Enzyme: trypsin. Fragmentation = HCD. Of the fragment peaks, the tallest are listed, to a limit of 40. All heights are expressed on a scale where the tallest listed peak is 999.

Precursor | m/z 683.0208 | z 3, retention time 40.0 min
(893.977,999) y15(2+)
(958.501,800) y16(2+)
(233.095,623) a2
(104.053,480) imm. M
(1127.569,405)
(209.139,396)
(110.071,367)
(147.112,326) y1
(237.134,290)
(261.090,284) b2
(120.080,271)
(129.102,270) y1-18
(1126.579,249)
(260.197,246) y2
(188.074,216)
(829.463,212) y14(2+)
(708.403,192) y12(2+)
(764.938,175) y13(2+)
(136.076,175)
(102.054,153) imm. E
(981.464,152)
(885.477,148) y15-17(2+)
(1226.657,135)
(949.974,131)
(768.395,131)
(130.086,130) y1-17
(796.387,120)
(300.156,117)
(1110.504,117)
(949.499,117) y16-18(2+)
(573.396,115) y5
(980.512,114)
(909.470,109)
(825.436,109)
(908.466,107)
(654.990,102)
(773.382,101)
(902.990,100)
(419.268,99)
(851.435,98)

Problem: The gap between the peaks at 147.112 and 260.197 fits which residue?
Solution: gap=113.085; residue=leucine or isoleucine (L/I); residue mass=113.084

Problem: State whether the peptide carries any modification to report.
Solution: None to report.

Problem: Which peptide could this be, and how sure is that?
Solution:
#1 MEEEIRQQSDEVLTVIK - confident, 99%

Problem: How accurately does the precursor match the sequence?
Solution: Expected m/z 683.0174; deviation +5.0 ppm.

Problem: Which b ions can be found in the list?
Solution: b2.